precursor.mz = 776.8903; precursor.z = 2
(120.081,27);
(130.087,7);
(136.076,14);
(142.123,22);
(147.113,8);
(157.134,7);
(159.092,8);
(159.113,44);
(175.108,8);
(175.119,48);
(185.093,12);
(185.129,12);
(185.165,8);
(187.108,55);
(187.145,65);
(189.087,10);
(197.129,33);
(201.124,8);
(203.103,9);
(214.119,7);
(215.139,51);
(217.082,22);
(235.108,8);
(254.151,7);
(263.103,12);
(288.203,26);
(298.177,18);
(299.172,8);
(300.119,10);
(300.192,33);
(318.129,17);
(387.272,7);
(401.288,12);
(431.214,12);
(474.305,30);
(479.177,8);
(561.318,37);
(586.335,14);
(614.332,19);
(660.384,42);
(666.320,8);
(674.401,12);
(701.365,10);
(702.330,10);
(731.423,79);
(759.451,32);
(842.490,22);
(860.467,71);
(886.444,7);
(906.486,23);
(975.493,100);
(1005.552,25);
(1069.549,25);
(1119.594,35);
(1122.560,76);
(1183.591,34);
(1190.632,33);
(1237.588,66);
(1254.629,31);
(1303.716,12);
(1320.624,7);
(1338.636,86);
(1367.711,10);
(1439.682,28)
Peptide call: ITTDFDEGLC[+57.0215]LLR (0.99)
Chemical formula: C67H109N17O23S
Theoretical neutral mass: 1551.7603 Da
Error: +3.7 ppm
Share of listed intensity explained: 59%
Backbone bonds with an ion: 12 of 12
Measured neutral mass: 1551.766 Da
Order taken from the database: none
What each peak is: 175.119 (y1) | 288.203 (y2) | 401.288 (y3) | 561.318 (y4) | 674.401 (y5) | 731.423 (y6) | 860.467 (y7) | 975.493 (y8) | 1122.560 (y9) | 1237.588 (y10) | 1338.636 (y11) | 1439.682 (y12) | 215.139 (b2) | 431.214 (b4) | 1320.624 (y11-H2O) | 197.129 (b2-H2O) | 298.177 (b3-H2O) | 187.145 (a2) | 175.108 (TT-CO internal) | 185.093 (TT-H2O internal) | 189.087 (TD-CO internal) | 203.103 (TT internal) | 217.082 (TD internal) | 235.108 (DF-CO internal) | 263.103 (DF internal) | 300.119 (TTD-H2O internal) | 318.129 (TTD internal) | 479.177 (TDFD internal) | 120.081 (imm(F))

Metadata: Source species: Actinia fragacea. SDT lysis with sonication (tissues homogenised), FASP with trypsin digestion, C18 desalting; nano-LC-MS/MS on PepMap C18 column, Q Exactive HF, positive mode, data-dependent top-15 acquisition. Sample conditions: extract: SDT buffer protein extract, trypsin digest. Digestion enzyme: trypsin. The instrument was Q Exactive HF, and the fragmentation method was HCD.